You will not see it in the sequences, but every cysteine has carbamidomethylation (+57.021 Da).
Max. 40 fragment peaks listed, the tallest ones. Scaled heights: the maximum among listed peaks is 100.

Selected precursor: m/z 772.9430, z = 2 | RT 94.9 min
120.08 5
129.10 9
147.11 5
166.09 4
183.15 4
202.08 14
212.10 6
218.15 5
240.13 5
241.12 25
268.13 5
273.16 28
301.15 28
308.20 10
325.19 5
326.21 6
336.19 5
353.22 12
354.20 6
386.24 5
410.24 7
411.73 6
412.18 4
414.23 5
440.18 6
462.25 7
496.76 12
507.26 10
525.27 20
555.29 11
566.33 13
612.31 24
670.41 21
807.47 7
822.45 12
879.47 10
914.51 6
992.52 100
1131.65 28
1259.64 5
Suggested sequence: SGGVLPNIHPELLAK [high]
Modifications: none; Chemical formula: C70H117N19O20; Monoisotopic mass: 1543.8722 Da; Mass error: -0.5 ppm; Share of listed intensity explained: 36%; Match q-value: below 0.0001; Species: Homo sapiens; Precursor neutral mass: 1543.871 Da; Cleavage: one end was not made by the enzyme; Stretches of unproven order: S1-G3, P6-I8, P10-L13
What each peak is: 129.10 -> y1-H2O; 147.11 -> y1; 202.08 -> b3; 218.15 -> y2; 273.16 -> a4; 301.15 -> b4; 325.19 -> int LPN; 386.24 -> a5; 414.23 -> b5; 462.25 -> int PNIH; 566.33 -> y10(2+); 670.41 -> y6; 807.47 -> y7; 1131.65 -> y10

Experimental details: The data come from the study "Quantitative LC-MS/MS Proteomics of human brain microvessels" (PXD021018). Taxon: Homo sapiens. Proteins were cut into peptides with trypsin. Peptides were fragmented with HCD and the spectra were recorded on Q Exactive HF.